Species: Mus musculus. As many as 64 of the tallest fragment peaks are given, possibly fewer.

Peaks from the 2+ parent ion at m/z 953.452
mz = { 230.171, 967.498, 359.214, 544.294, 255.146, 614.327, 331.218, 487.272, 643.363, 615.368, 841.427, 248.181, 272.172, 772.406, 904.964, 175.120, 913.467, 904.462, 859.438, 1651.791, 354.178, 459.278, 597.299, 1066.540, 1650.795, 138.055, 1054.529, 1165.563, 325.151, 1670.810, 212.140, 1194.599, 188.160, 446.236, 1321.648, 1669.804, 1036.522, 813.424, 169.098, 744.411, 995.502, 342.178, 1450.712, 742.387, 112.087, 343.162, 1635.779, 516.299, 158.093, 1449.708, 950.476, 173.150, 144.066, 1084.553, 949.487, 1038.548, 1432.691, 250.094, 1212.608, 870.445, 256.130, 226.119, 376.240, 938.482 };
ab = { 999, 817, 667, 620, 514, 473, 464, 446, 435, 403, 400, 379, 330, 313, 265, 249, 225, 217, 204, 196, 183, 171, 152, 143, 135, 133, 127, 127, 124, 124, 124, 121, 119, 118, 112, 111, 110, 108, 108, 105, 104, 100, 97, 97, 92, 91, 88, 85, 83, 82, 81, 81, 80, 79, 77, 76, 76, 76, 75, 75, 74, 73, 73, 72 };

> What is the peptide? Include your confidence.
  [TMT6plex]-EQGVES[Phospho]PGAQPASSPR (99%)

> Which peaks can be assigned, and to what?
112.087 R-NH3 immonium; 158.093 y1-NH3; 169.098 int PA; 175.120 y1; 226.119 int QP; 230.171 intact tag; 255.146 y2-NH3; 256.130 int PAS; 272.172 y2; 331.218 a1; 342.178 y3-NH3; 343.162 int PASS; 354.178 int PGAQ; 359.214 b1; 446.236 y4; 459.278 a2; 487.272 b2; 516.299 a3; 544.294 b3; 597.299 y6-NH3; 614.327 y6; 615.368 a4; 643.363 b4; 742.387 y7; 744.411 a5; 772.406 b5; 813.424 y8; 841.427 b6-H3PO4; 870.445 y9; 904.462 prec-H3PO4++; 904.964 prec-H3PO4++ isotope; 938.482 b7-H3PO4; 949.487 y10-H2O; 950.476 y10-NH3; 967.498 y10; 995.502 b8-H3PO4; 1036.522 y11-H3PO4; 1066.540 b9-H3PO4; 1165.563 y12-H3PO4; 1194.599 b10-H3PO4; 1321.648 y14-H3PO4; 1449.708 b13-H3PO4; 1450.712 b13-H3PO4 isotope

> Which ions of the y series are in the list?
y1, y2, y4, y6, y7, y8, y9 and y10.

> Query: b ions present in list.
b1, b2, b3, b4 and b5.